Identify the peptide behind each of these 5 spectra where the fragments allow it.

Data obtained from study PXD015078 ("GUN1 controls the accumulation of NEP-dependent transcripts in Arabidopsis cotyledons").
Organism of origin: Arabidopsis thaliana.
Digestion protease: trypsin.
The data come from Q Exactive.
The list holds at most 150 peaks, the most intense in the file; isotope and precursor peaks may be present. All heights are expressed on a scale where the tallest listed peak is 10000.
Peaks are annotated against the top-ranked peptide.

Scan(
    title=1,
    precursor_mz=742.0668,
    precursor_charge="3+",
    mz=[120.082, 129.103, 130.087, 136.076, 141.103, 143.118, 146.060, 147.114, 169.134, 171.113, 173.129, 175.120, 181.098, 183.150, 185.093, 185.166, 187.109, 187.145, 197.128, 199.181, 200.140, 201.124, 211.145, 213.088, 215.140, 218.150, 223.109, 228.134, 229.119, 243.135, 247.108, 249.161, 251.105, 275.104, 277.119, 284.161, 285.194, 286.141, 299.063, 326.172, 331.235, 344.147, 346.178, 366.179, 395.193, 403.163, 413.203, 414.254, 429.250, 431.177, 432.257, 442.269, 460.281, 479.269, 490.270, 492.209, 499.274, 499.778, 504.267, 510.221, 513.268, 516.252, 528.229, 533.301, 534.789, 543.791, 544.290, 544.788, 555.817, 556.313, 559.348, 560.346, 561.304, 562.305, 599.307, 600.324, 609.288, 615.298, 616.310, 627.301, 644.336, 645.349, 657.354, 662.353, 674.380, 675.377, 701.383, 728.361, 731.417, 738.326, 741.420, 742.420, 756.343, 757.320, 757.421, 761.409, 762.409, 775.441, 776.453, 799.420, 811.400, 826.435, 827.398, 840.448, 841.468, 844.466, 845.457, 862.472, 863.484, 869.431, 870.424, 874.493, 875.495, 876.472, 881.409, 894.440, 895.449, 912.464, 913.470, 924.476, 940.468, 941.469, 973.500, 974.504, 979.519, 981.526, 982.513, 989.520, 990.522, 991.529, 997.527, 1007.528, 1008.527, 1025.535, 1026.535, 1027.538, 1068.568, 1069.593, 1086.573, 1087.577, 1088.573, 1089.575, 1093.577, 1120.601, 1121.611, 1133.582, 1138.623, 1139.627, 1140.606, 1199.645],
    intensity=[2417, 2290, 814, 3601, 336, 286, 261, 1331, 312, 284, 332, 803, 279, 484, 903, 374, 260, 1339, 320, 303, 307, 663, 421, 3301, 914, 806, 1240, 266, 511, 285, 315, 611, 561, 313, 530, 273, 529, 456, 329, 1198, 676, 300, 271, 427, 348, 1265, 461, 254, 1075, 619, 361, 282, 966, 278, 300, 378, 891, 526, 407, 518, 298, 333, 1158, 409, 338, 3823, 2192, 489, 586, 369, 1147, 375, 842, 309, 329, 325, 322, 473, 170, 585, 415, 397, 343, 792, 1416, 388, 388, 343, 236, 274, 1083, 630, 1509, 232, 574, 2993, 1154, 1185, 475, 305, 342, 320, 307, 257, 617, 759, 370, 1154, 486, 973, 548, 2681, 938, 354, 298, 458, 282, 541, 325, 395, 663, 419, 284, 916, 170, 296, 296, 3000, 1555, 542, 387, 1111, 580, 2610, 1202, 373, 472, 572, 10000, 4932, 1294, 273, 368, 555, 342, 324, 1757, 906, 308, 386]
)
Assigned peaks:
y(1) 147.114
y(2) 218.150
y(3) 331.235
y(4) 460.281
y(5) 559.348
y(6) 674.380
y(7) 761.409
y(8) 874.493
y(9) 989.520
y(10) 1086.573
y(10)++ 543.791
y(11) 1199.645
y(11)++ 600.324
b(2) 285.194
b(3) 432.257
b(4) 561.304
b(5) 662.353
b(6) 775.441
b(7) 862.472
b(8) 1025.535
b(8)++ 513.268
b(9) 1138.623
y(1)-H2O 129.103
y(1)-NH3 130.087
y(2)-H2O 200.140
y(2)-NH3 201.124
y(4)-H2O 442.269
y(6)-NH3 657.354
y(10)-H2O 1068.568
y(10)-H2O++ 534.789
b(3)-H2O 414.254
b(5)-H2O 644.336
b(6)-H2O 757.421
b(7)-H2O 844.466
b(7)-NH3 845.457
b(8)-H2O 1007.528
b(8)-H2O++ 504.267
b(9)-H2O 1120.601
internal-LP-CO 183.150
internal-PD-CO 185.093
internal-TL-CO 187.145
internal-TL-H2O 197.128
internal-LP 211.145
internal-PD 213.088
internal-TL 215.140
internal-SY-CO 223.109
internal-DL 229.119
internal-EL 243.135
internal-SY 251.105
internal-FE 277.119
internal-LPD 326.172
internal-DVE 344.147
internal-PDLS 413.203
internal-DLSD 431.177
internal-PDLSD 528.229
internal-PDLSDV 627.301
immonium F 120.082
immonium Y 136.076
y(10)++ 13C 544.290
y(10)++ 13C2 544.788
y(5) 13C 560.346
b(4) 13C 562.305
y(6) 13C 675.377
y(7) 13C 762.409
y(8) 13C 875.495
y(9) 13C 990.522
y(9) 13C2 991.529
b(8)-H2O 13C 1008.527
b(8) 13C 1026.535
b(8) 13C2 1027.538
y(10) 13C 1087.577
y(10) 13C2 1088.573
y(10) 13C3 1089.575
b(9)-H2O 13C 1121.611
b(9) 13C 1139.627
Best hit: KK(fo)FETLSYLPDLSDVELAK [likely, 65%] / (fo)-KKFETLSYLPDLSDVELAK [long shot, 15%] / K(fo)KFETLSYLPDLSDVELAK [long shot, 10%]
The doubt is over which residue is modified.

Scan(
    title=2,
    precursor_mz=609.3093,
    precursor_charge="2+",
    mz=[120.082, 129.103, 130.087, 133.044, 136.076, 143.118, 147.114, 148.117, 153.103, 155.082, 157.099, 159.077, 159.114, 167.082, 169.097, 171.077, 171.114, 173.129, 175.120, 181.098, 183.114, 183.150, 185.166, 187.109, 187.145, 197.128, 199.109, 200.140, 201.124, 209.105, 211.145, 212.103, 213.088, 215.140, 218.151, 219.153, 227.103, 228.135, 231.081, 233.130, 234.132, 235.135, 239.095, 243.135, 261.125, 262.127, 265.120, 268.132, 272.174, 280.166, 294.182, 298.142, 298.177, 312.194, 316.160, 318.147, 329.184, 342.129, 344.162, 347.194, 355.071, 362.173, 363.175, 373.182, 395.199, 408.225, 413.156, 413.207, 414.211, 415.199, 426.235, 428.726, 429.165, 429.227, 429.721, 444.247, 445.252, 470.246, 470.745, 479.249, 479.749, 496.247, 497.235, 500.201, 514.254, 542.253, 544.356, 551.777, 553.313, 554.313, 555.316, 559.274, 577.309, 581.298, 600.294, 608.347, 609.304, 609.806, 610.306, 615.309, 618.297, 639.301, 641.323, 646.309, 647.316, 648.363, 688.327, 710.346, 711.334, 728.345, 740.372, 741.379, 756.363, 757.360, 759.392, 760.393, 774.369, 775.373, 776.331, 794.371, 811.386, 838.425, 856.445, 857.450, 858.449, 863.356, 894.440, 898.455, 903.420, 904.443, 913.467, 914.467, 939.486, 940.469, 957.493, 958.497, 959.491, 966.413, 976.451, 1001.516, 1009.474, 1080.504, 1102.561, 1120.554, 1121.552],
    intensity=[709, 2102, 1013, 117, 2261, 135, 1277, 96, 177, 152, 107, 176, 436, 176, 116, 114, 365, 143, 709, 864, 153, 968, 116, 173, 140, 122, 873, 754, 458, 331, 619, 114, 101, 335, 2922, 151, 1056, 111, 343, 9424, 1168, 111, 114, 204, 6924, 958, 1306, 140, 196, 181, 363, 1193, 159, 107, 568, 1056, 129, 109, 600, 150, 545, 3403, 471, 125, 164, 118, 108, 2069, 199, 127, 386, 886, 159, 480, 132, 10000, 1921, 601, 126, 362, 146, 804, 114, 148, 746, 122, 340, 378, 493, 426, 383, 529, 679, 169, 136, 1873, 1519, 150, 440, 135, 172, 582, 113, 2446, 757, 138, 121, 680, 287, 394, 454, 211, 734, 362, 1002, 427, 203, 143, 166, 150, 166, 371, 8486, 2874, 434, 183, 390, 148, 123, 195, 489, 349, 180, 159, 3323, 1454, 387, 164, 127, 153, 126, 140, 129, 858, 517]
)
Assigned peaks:
y(1) 147.114
y(2) 218.151
y(3) 347.194
y(4) 444.247
y(5) 559.274
y(6) 646.309
y(7) 759.392
y(8) 856.445
y(8)++ 428.726
y(9) 957.493
y(9)++ 479.249
y(10) 1120.554
b(2) 261.125
b(3) 362.173
b(7) 774.369
y(1)-H2O 129.103
y(1)-NH3 130.087
y(2)-H2O 200.140
y(2)-NH3 201.124
y(3)-H2O 329.184
y(4)-H2O 426.235
y(5)-NH3 542.253
y(9)-H2O 939.486
y(9)-NH3 940.469
y(9)-H2O++ 470.246
y(10)-H2O++ 551.777
b(3)-H2O 344.162
b(7)-H2O 756.363
a(2) 233.130
internal-TP-CO 171.114
internal-TP-H2O 181.098
internal-PI-CO 183.150
internal-TP 199.109
internal-PI 211.145
internal-DP 213.088
internal-PE 227.103
internal-YT 265.120
internal-PIS-H2O 280.166
internal-TPI-H2O 294.182
internal-PEA 298.142
internal-PIS 298.177
internal-TPI 312.194
internal-DPE 342.129
internal-PISD 413.207
internal-SDPE 429.165
internal-PISDPE 639.301
immonium Y 136.076
y(1) 13C 148.117
y(2) 13C 219.153
a(2) 13C 234.132
a(2) 13C2 235.135
b(2) 13C 262.127
b(3) 13C 363.175
internal-PISD 13C 414.211
y(8)++ 13C 429.227
y(4) 13C 445.252
y(9)-H2O++ 13C 470.745
y(9)++ 13C 479.749
y(6) 13C 647.316
b(7)-H2O 13C 757.360
y(7) 13C 760.393
b(7) 13C 775.373
y(8) 13C 857.450
y(8) 13C2 858.449
y(9) 13C 958.497
y(10) 13C 1121.552
Best hit: PYTPISDPEAK [near certain, 99%]

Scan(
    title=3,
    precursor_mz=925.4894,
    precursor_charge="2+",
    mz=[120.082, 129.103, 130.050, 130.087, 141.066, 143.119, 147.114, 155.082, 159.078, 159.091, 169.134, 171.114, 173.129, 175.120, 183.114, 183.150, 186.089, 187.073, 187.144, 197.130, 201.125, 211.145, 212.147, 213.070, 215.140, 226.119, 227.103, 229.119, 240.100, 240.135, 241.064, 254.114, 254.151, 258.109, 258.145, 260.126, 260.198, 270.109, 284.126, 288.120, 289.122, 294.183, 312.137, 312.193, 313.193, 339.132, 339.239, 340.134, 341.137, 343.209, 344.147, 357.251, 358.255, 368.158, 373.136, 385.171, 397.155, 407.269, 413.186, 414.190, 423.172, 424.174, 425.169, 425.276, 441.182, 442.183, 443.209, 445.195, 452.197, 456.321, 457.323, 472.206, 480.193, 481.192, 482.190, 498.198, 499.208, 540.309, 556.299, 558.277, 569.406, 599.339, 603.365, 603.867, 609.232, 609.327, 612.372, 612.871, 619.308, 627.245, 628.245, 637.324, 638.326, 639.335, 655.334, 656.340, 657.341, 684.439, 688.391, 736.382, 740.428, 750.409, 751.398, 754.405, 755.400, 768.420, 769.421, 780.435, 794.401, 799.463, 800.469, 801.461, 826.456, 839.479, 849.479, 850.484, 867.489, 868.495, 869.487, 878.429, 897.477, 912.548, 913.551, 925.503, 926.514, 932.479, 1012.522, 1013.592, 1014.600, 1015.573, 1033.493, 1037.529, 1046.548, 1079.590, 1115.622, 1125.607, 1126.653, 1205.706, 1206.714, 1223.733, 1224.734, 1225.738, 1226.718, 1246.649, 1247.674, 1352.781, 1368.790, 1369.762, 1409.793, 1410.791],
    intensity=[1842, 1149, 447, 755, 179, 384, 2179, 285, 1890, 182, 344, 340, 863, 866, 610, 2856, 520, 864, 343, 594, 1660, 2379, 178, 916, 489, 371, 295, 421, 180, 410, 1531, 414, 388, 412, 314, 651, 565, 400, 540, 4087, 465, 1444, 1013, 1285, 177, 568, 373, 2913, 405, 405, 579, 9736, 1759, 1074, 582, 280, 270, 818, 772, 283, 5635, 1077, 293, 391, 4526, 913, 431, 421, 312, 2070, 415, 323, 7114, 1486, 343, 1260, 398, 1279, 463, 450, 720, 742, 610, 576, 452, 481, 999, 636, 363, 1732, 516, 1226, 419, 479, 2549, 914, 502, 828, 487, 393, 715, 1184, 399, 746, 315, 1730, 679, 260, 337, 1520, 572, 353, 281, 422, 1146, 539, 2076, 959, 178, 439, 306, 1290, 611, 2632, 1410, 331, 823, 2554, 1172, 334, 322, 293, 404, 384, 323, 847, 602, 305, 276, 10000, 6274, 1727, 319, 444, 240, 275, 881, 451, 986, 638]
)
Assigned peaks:
y(1) 147.114
y(2) 260.198
y(3) 357.251
y(4) 456.321
y(5) 569.406
y(6) 684.439
y(7) 799.463
y(8) 912.548
y(9) 1013.592
y(11) 1223.733
y(11)++ 612.372
y(12) 1352.781
y(13) 1409.793
b(2) 241.064
b(3) 340.134
b(4) 441.182
b(5) 498.198
b(6) 627.245
y(1)-H2O 129.103
y(1)-NH3 130.087
y(3)-H2O 339.239
y(11)-H2O 1205.706
y(11)-H2O++ 603.365
b(4)-H2O 423.172
b(5)-H2O 480.193
b(6)-H2O 609.232
b(10)-H2O 1033.493
a(2) 213.070
a(3) 312.137
a(4) 413.186
internal-TG-H2O 141.066
internal-TG 159.078
internal-PV-CO 169.134
internal-VT-CO 173.129
internal-VT-H2O 183.114
internal-PL-CO 183.150
internal-GE 187.073
internal-LT-CO 187.144
internal-PV 197.130
internal-VT 201.125
internal-PL 211.145
internal-LT 215.140
internal-EP 227.103
internal-ID 229.119
internal-VTG-H2O 240.135
internal-VTG 258.145
internal-TGE-H2O 270.109
internal-GEP 284.126
internal-TGE 288.120
internal-PLT-H2O 294.183
internal-PLT 312.193
internal-IDD 344.147
internal-TGEP 385.171
internal-PLTI 425.276
internal-TIDD 445.195
internal-PLTID 540.309
internal-PLTIDD 655.334
internal-PL 13C 212.147
internal-TGE 13C 289.122
internal-PLT 13C 313.193
b(3) 13C 341.137
y(3) 13C 358.255
a(4) 13C 414.190
b(4)-H2O 13C 424.174
b(4) 13C 442.183
y(4) 13C 457.323
b(5)-H2O 13C 481.192
y(11)-H2O++ 13C 603.867
y(11)++ 13C 612.871
b(6) 13C 628.245
internal-PLTIDD 13C 656.340
internal-PLTIDD 13C2 657.341
y(7) 13C 800.469
y(8) 13C 913.551
y(9) 13C 1014.600
y(11)-H2O 13C 1206.714
y(11) 13C 1224.734
y(11) 13C2 1225.738
y(13) 13C 1410.791
Best hit: C(pyrocam)PVTGEPLTIDDIVPIK [likely, 75%]

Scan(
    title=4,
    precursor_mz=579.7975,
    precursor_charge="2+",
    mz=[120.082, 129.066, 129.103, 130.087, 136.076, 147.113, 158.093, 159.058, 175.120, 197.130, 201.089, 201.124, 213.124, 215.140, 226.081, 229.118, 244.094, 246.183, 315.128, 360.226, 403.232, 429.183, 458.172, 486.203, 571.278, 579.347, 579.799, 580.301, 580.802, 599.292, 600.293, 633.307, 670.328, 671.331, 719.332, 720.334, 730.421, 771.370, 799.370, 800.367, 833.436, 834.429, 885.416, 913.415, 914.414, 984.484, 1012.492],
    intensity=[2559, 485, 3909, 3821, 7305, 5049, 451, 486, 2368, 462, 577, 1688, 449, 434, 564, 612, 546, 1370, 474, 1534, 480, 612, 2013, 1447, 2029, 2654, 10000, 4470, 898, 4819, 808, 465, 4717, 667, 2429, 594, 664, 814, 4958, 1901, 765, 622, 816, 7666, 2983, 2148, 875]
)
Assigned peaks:
y(1) 147.113
y(2) 246.183
y(3) 360.226
y(7) 730.421
b(4) 429.183
b(5) 486.203
b(6) 599.292
b(7) 670.328
b(8) 799.370
b(9) 913.415
b(10) 1012.492
y(1)-H2O 129.103
y(1)-NH3 130.087
a(9) 885.416
a(10) 984.484
precursor-NH3++ 571.278
precursor++ 579.799
internal-AE 201.089
internal-EN 244.094
precursor++ 13C 580.301
precursor++ 13C2 580.802
b(6) 13C 600.293
b(7) 13C 671.331
b(8) 13C 800.367
b(9) 13C 914.414
Best hit: M(ox)GIE(-h2o)GIAENVK [very likely, 85%]

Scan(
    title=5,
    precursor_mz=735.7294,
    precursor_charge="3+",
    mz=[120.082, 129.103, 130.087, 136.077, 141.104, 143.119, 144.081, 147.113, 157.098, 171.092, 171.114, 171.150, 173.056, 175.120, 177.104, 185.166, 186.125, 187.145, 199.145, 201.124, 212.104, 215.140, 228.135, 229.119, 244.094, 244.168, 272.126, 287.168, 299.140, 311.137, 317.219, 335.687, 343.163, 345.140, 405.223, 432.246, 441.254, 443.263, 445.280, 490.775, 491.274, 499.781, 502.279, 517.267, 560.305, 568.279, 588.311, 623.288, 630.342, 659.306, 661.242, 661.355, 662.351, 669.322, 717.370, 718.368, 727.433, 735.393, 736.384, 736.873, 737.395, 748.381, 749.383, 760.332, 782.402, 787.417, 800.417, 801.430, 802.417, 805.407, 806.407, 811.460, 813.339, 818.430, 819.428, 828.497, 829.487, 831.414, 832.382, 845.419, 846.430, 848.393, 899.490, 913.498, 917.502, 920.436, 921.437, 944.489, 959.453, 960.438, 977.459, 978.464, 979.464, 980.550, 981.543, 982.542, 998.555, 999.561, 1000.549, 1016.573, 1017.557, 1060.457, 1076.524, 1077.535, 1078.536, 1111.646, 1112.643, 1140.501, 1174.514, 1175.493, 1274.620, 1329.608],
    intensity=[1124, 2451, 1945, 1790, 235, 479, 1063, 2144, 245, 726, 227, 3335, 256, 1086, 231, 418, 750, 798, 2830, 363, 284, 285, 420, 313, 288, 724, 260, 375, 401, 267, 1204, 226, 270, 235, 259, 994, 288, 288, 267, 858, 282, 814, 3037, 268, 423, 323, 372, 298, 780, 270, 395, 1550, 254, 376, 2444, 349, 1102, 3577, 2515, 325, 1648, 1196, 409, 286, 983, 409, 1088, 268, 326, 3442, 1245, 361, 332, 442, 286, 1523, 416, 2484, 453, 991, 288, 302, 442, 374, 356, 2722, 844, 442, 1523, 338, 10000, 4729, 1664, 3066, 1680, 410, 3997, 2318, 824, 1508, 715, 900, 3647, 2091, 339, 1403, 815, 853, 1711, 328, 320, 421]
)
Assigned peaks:
y(1) 147.113
y(3) 317.219
y(4) 432.246
y(5) 560.305
y(6) 661.355
y(7) 748.381
y(8) 805.407
y(9) 920.436
y(10) 977.459
y(11) 1076.524
b(2) 199.145
b(6) 727.433
b(9) 1016.573
y(1)-H2O 129.103
y(1)-NH3 130.087
y(10)-H2O 959.453
y(10)-NH3 960.438
b(7)-NH3 811.460
b(9)-H2O 998.555
b(9)-H2O++ 499.781
b(10)-H2O 1111.646
a(2) 171.150
internal-AV-CO 143.119
internal-VG 157.098
internal-AV 171.114
internal-GD 173.056
internal-LT-CO 187.145
internal-LT 215.140
internal-QD 244.094
internal-VGD 272.126
internal-TQD 345.140
y(7) 13C 749.383
y(8) 13C 806.407
y(9) 13C 921.437
y(10) 13C 978.464
y(10) 13C2 979.464
b(9)-H2O 13C 999.561
y(11) 13C 1077.535
y(11) 13C2 1078.536
b(10)-H2O 13C 1112.643
Best hit: VVLTK(cam)ETSTIVGDGSTQDAVK [toss-up, 55%] / VVLTKE(cam)TSTIVGDGSTQDAVK [long shot, 5%] / (cam)-VVLTKETSTIVGDGSTQDAVK [long shot, 5%]
The doubt is over which residue is modified.